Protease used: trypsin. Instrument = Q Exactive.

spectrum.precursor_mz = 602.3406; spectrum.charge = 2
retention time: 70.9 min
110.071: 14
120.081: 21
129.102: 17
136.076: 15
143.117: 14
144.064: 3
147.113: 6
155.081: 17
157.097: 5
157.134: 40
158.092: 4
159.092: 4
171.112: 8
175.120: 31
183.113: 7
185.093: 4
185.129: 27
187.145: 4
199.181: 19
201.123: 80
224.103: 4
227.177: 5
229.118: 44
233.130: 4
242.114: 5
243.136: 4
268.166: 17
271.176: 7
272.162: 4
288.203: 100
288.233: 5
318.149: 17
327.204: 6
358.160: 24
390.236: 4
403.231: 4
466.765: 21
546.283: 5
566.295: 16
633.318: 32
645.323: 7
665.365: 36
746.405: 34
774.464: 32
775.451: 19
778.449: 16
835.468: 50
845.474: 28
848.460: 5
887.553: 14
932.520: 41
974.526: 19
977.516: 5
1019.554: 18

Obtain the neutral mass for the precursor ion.
From (m/z − 1.00728) × 2 we get 1202.667 Da.

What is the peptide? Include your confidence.
ALSPGLVYDIR
ID confidence: 99%

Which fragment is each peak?
y2	288.203
internal LS	201.123
y7	835.468
internal DI	229.118
y8	932.520
a2	157.134
y5	665.365
y1	175.120
b2	185.129
y8^2+	466.765
y9	1019.554
internal PGL	268.166
internal PG	155.081
y4	566.295
y6	778.449
immonium Y	136.076
internal GL-CO	143.117
internal GL	171.112
internal LS-H2O	183.113
y2-NH3	271.176
internal PGLVYD	645.323
internal SPG	242.114
internal SP-CO	157.097
y1-NH3	158.092
internal SPG-H2O	224.103
internal SP	185.093
b3	272.162
y3	403.231

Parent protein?
Subtilisin-like protease (LOC101251304, A0A3Q7H8H1), residues 629 to 639.

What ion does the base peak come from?
The ion y2 accounts for m/z 288.203: the last 2 residues (IR), charge 1+.

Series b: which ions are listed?
b2 and b3.